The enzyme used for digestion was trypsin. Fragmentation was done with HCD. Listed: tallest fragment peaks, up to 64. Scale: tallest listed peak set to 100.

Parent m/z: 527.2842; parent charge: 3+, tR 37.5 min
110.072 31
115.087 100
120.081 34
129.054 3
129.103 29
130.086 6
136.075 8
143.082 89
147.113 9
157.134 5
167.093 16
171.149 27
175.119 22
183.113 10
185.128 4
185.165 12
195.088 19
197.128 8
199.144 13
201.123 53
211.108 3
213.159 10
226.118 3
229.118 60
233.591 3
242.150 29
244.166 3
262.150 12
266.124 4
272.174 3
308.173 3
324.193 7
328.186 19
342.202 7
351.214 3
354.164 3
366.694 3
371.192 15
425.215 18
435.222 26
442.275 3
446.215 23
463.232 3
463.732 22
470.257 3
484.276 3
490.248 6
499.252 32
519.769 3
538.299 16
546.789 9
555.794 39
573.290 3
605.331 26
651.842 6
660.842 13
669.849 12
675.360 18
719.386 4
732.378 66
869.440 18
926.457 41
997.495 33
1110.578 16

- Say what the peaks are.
  Imm-H at 110.072; a1 at 115.087; Imm-Y at 136.075; b1 at 143.082; int(LA-CO) at 157.134; int(GH-CO) at 167.093; y1 at 175.119; int(LA) at 185.128; int(VL-CO) at 185.165; int(GH) at 195.088; int(VE-CO) at 201.123; int(VE-H2O) at 211.108; int(VL) at 213.159; int(VE) at 229.118; b2 at 242.150; y2 at 262.150; int(AGH) at 266.124; int(GHL) at 308.173; int(EVL-H2O) at 324.193; int(VEV) at 328.186; int(EVL) at 342.202; y6++ at 366.694; b3 at 371.192; y3 at 425.215; y7++ at 435.222; y8++ at 463.732; b4 at 470.257; y9-H2O++ at 490.248; y9++ at 499.252; y4 at 538.299; y10-H2O++ at 546.789; y10++ at 555.794; y11++ at 605.331; y12-H2O++ at 660.842; y12++ at 669.849; y5 at 675.360; y13++ at 719.386; y6 at 732.378; y7 at 869.440; y8 at 926.457; y9 at 997.495; y10 at 1110.578

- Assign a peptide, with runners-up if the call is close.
  (+43.01)-VVEVLAGHGHLYSR
How sure: 0.99